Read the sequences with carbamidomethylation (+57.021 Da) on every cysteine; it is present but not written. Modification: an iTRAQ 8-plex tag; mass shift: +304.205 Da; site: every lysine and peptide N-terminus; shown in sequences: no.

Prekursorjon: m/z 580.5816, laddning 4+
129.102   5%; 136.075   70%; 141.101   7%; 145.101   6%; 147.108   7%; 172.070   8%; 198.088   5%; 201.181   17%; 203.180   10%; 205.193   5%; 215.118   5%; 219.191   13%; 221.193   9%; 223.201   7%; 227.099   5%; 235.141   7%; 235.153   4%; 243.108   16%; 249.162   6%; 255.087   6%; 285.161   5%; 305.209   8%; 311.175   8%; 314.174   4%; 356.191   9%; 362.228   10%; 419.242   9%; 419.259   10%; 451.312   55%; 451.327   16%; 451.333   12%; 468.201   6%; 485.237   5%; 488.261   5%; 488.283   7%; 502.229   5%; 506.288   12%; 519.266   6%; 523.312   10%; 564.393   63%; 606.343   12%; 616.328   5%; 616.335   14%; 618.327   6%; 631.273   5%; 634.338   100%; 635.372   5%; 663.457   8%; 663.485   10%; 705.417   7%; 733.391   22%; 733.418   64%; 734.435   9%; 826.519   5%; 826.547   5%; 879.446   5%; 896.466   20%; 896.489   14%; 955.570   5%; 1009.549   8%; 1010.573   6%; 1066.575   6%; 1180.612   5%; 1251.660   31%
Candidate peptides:
- GGSQVYIGNALEYVLK 0.99
Error: -5.3 ppm
Matched intensity: 64%
Bond coverage: 15 of 15
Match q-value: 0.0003
Source protein: Collagen alpha-3(VI) chain (Col6a3, E9PWQ3)
Residues: 1303-1318
Precursor neutral mass: 2318.297 Da
Fragment annotation: y1 = 451.312; y2 = 564.393; y3 = 663.457; y4 = 826.547; y5 = 955.570; b1 = 362.228; b2 = 419.259; b3 = 506.288; b4 = 634.338; b5 = 733.418; b6 = 896.489; b7 = 1009.549; b8 = 1066.575; b9 = 1180.612; b10 = 1251.660; b3-H2O = 488.283; b4-H2O = 616.335; b6-NH3 = 879.446; a4 = 606.343; a5 = 705.417; int(GN) = 172.070; int(GNA) = 243.108; int(IGNA) = 356.191; imm Y = 136.075; cleaved tag = 305.209

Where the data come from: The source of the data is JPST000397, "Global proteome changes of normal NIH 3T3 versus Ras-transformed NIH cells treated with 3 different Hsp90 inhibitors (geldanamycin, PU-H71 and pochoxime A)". The origin of the sample is Mus musculus. The sample: material: cultured fibroblast cells; time: 24 h treatment; medium: DMEM with 10% fetal bovine serum; mixed in run: normal NIH-3T3 and Ras-transformed NIH-3T3 cells treated with vehicle (DMSO), geldanamycin, PU-H71 or pochoxime A. The enzyme used for digestion was trypsin. The instrument used was TripleTOF 5600.